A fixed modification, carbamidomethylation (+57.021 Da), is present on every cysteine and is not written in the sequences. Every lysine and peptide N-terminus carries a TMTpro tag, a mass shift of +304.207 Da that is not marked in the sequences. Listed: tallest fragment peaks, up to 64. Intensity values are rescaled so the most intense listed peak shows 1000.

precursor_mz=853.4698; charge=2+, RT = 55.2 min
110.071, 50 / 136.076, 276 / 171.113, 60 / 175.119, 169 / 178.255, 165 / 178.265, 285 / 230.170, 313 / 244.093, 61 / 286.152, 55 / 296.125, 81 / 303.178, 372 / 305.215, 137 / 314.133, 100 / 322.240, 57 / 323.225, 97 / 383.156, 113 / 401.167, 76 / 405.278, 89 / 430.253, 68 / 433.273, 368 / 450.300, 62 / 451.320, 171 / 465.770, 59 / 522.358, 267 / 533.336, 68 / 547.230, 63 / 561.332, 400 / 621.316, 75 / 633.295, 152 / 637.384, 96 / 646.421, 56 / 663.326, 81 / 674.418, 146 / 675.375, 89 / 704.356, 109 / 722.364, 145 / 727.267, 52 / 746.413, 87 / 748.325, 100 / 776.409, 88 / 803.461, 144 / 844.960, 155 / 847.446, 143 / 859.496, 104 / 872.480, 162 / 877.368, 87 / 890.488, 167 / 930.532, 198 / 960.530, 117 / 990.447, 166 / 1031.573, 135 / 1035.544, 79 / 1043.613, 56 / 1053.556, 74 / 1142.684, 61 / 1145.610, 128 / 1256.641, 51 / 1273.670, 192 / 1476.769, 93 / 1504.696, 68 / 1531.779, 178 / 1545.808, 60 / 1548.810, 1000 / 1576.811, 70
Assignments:
175.119,y1 +R
663.326,y6
776.409,y7 +I
847.446,y8 +A
960.530,y9 +L
1031.573,y10 +A
1145.610,y11 +N
1273.670,y12 +Q
433.273,b1 +Q
561.332,b2 +Q
675.375,b3 +N
746.413,b4 +A
859.496,b5 +L
930.532,b6 +A
1043.613,b7 +I
1142.684,b8 +V
547.230,y5-NH3
1256.641,y12-NH3
405.278,a1
533.336,a2
844.960,precursor-NH3++
305.215,intact tag
Rank 1: QQNALAIVNSGMR
Estimated confidence: 0.99
Modifications: only the fixed ones
Elemental formula: C65[13C]7H125N21[15N]2O22S
Calculated mass: 1704.9266 Da
Matched intensity: 33%
Backbone bonds with an ion: 9 of 12
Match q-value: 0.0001
Protein match: Aldehyde oxidase 1 (Aox1, O54754)
Residues: 433-445
Organism: Mus musculus
Observed mass: 1704.925 Da

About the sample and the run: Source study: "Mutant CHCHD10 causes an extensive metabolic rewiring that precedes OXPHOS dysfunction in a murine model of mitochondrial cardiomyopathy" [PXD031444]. The sample is from Mus musculus. Conditions of this sample: material: heart. The enzyme used for digestion was trypsin. Note that the data were acquired on Orbitrap Fusion Lumos with HCD fragmentation.